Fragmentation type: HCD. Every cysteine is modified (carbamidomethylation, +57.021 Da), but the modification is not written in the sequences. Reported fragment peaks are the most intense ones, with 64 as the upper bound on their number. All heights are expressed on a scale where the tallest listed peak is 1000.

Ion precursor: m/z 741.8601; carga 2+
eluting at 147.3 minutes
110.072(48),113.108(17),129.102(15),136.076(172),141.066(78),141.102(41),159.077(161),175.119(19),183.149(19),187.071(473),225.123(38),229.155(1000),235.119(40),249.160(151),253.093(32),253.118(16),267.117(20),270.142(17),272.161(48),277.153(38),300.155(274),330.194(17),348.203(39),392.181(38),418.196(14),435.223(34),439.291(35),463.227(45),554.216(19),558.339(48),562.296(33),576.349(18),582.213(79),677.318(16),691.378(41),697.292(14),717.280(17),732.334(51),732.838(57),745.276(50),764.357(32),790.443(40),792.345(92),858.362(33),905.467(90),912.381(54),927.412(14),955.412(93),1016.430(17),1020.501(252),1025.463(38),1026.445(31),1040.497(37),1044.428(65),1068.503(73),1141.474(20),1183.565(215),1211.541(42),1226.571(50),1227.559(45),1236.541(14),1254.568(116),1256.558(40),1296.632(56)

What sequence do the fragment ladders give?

A neutral mass of 1481.706 Da follows from the precursor at m/z 741.8601 with charge 2+.

y ladder, starting at 19.018 for water plus a proton, read from the C-terminus:
y2 229.155: +210.137 = a gap that could be L/I + P
y4 439.291: +210.136 = a gap that could be L/I + P
y5 576.349: +137.058 = H
y6 691.378: +115.029 = D
y7 790.443: +99.065 = V
y8 905.467: +115.024 = D
y9 1020.501: +115.034 = D
y10 1183.565: +163.064 = Y
y11 1296.632: +113.067 = L/I
MH+ exceeds the last y ion by 186.08, corresponding to a gap that could be W, or A + D, or E + G, or S + V

Stepping through the b ions from the N-terminus, beginning from a proton (1.007):
b? 187.071: +186.064 = a gap that could be W, or A + D, or E + G
b? 300.155: +113.084 = L/I
b? 792.345: +492.190 = a stretch of undetermined residues
b? 1044.428: +252.083 = a gap that could be D + H
b? 1141.474: +97.046 = P
b? 1254.568: +113.094 = L/I
How far from the last b ion to MH+ minus water? 210.13 = a gap that could be L/I + P

These singly charged ions give only part of the sequence: <gap 186.064>LYDDVDHPL<gap 210.137>. L is written for L/I.

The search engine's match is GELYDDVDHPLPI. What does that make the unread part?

The gap of 186.064 is GE, calculated 186.064.
The gap of 210.137 is PI, calculated 210.137.
Its calculated mass is 1481.704 Da, and the precursor gives 1481.706.

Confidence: 99%
Peaks accounted for:
- 229.16: y2
- 187.07: b2
- 300.16: b3
- 1020.50: y9
- 1183.57: y10
- 136.08: immonium Y
- 159.08: a2
- 249.16: internal-LY-28
- 1254.57: b11
- 792.35: b7
- 905.47: y8
- 1044.43: b9
- 1296.63: y11
- 1226.57: a11
- 110.07: immonium H
- 272.16: a3
- 463.23: internal-DHPL
- 691.38: y6
- 235.12: internal-HP
- 790.44: y7
- 348.20: internal-HPL
- 392.18: internal-LYD
- 277.15: internal-LY
- 439.29: y4
- 253.09: internal-DH
- 1141.47: b10
- 576.35: y5
- 1016.43: a9
- 1236.54: b11-18